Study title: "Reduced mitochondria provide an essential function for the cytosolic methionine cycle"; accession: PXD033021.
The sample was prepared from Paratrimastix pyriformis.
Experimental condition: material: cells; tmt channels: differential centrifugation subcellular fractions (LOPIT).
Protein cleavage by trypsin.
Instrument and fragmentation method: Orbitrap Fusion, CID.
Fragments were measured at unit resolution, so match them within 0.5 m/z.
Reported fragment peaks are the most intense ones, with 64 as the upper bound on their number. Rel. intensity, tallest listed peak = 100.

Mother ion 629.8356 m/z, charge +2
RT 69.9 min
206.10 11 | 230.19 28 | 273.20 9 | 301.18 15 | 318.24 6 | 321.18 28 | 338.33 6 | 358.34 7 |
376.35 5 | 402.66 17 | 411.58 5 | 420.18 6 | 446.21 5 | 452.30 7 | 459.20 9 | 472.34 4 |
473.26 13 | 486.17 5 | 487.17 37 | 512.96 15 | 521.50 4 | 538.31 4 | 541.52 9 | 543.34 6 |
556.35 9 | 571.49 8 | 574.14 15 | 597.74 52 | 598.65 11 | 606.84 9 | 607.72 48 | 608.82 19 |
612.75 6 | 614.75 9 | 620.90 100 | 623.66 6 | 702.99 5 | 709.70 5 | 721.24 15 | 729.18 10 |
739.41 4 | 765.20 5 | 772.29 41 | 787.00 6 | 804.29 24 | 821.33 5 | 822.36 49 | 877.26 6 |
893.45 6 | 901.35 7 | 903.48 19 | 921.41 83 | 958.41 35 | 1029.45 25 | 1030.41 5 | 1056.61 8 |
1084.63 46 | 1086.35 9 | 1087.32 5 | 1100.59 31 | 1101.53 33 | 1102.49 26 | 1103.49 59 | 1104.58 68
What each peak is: a1 (273.20), b1 (301.18), y2-NH3 (321.18), y3-NH3 (420.18), a3 (459.20), b3 (487.17), y4 (538.31), b4 (574.14), precursor-H2O++ (620.90), b5 (721.24), y6 (772.29), b6-H2O (804.29), b6 (822.36), a7 (893.45), y7 (901.35), b7-H2O (903.48), b7 (921.41), y8 (958.41), b8 (1084.63)
Candidate: [TMT6plex]-AGESFTVYR
Confidence: 0.99
Chemical formula: C54[13C]4H88N13[15N]O17 | Calculated mass: 1257.6556 Da | Error: +0.8 ppm | Precursor neutral mass: 1257.657 Da